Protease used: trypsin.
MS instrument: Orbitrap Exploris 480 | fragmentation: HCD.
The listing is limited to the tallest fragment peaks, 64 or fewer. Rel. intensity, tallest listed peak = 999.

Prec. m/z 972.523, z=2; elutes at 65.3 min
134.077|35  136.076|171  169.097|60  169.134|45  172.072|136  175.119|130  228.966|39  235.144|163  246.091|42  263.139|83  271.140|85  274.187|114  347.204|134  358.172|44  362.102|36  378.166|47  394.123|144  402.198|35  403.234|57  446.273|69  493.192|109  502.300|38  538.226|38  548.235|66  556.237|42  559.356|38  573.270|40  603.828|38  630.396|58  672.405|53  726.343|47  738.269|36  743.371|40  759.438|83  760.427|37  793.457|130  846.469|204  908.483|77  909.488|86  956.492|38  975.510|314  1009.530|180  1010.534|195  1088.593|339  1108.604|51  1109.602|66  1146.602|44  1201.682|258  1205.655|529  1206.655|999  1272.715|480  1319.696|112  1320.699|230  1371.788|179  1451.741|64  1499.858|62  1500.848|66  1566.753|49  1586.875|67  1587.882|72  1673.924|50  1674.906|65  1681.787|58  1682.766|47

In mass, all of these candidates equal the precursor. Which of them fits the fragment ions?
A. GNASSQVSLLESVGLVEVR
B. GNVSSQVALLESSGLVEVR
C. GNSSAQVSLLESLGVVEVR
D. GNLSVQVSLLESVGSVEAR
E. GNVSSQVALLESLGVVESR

GNVSSQVALLESSGLVEVR, candidate B.

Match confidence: very strong, 99%
Interpreted peaks: 175.12 = y(1); 274.19 = y(2); 403.23 = y(3); 502.30 = y(4); 672.41 = y(6); 759.44 = y(7); 846.47 = y(8); 975.51 = y(9); 1088.59 = y(10); 1201.68 = y(11); 1272.72 = y(12); 1371.79 = y(13); 1499.86 = y(14); 1586.88 = y(15); 1673.92 = y(16); 172.07 = b(2); 271.14 = b(3); 358.17 = b(4); 573.27 = b(6); 743.37 = b(8); 556.24 = b(6)-NH3; 726.34 = b(8)-NH3; 402.20 = internal-VSSQ; 1587.88 = y(15) 13C